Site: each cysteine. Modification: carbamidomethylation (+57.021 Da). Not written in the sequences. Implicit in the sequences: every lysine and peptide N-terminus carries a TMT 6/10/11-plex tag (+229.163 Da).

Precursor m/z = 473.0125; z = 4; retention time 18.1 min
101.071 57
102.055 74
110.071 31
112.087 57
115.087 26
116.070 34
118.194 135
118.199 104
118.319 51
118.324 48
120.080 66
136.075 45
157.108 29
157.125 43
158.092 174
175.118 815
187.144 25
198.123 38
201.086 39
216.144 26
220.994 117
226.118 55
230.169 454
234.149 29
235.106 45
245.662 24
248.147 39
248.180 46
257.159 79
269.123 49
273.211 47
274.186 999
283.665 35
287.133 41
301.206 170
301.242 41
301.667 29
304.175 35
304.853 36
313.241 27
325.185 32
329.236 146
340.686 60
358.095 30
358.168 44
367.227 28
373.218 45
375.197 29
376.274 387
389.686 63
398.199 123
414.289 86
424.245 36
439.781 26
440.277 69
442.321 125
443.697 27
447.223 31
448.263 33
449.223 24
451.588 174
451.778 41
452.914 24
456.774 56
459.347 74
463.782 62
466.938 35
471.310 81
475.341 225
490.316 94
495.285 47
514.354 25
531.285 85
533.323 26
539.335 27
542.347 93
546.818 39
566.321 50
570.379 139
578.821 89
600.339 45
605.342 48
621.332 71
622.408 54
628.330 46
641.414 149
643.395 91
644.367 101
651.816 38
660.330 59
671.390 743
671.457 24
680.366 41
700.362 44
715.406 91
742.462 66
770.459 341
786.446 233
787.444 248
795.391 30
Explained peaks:
y1 +K	376.27
y2 +N	490.32
y2²⁺	245.66
y3 +D	605.34
y10²⁺	660.33
b1 +V	329.24
b2 +L	442.32
b3 +Q	570.38
b6²⁺ +GER	456.77
b8²⁺ +PM(ox)	578.82
b11²⁺ +AGD	700.36
y10-CH4SO²⁺	628.33
y10-NH3²⁺	651.82
b6-NH3²⁺	448.26
a1	301.24
Imm-Q	101.07
Imm-E	102.06
Imm-R-NH3	112.09
intact tag	230.17
Candidate peptides:
* VLQGERPM(ox)AGDNK, almost certain
Mods: oxidation on M8 | Chemical formula: C74[13C]8H139N21[15N]2O25S | Calculated monoisotopic mass: 1888.0242 Da | Share of listed intensity explained: 21% | Bonds covered: 8 of 12 | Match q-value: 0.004 | Neutral mass: 1888.021 Da | Residues whose order the peaks leave open: G4-R6, P7-M8, A9-G10

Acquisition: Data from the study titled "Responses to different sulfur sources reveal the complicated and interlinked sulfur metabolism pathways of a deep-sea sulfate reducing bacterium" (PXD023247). Taxon: Oceanidesulfovibrio marinus. Conditions of this sample: run type: fraction series; strain: CS1; material: cells. The sample was digested using trypsin. Spectra were acquired by HCD fragmentation; the instrument was Q Exactive Plus.